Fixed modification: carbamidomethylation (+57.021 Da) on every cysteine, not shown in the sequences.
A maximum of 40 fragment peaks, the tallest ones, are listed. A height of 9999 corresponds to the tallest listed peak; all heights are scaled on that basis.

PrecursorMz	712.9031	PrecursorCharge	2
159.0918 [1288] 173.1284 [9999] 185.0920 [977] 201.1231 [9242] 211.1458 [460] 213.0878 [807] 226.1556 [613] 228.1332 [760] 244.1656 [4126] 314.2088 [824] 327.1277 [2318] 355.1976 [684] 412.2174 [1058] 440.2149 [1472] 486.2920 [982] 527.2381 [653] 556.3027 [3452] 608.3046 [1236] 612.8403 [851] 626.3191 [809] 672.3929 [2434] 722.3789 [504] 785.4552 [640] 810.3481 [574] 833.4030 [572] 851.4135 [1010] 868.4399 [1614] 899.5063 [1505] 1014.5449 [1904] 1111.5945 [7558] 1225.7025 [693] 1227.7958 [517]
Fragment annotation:
244.1656	y(2) +PK
486.2920	y(4) +LE
672.3929	y(6) +SV
1014.5449	y(9) +DNI
1111.5945	y(10) +P
556.3027	y(10) 2+
612.8403	y(11) 2+ +L
201.1231	b(2) +SI
314.2088	b(3) +L
226.1556	y(2)-H2O
355.1976	y(3)-H2O
173.1284	a(2)
185.0920	int PD-CO
211.1458	int LP
213.0878	int PD
228.1332	int NI
327.1277	int PDN
440.2149	int LPDN
Possible identities:
  SILPDNISVLEPK | 99%
Elemental formula: C64H109N15O21; Mass error: -0.4 ppm; Share of listed intensity explained: 80%; Backbone bonds with an ion: 6 of 12; Neutral mass: 1423.792 Da

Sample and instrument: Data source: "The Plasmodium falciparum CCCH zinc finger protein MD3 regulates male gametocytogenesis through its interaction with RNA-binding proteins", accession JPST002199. Recorded for this sample: organism: Plasmodium falciparum. Peptides were produced with trypsin as the protease. The fragmentation method was HCD.